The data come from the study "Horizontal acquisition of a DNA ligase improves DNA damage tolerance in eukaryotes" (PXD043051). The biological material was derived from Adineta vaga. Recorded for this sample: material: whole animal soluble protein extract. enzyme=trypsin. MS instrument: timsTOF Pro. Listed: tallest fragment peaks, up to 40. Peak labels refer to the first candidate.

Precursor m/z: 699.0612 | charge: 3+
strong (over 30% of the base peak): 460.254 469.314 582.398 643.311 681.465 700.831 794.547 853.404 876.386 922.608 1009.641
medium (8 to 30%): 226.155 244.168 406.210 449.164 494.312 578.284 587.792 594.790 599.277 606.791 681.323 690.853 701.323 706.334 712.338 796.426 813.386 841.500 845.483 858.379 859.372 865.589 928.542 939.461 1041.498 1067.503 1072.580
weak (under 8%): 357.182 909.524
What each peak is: 876.386 is b8, 681.465 is y6, 469.314 is y4, 922.608 is y9, 582.398 is y5, 1009.641 is y10, 794.547 is y7, 845.483 is y17^2+, 244.168 is y2, 865.589 is y8, 858.379 is b8-H2O, 226.155 is y2-H2O, 606.791 is b12-H2O^2+, 406.210 is b3, 909.524 is y18^2+
Leading candidate: NYKPNDSGPLSGAIVLPKPK
Chance of being right: 99%
Intensity explained: 46%
Bonds covered: 11 of 19
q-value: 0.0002
Measured neutral mass: 2094.162 Da
Residues the ladder does not order: N1-Y2, P4-G8, P9-L10, P17-K18, P19-K20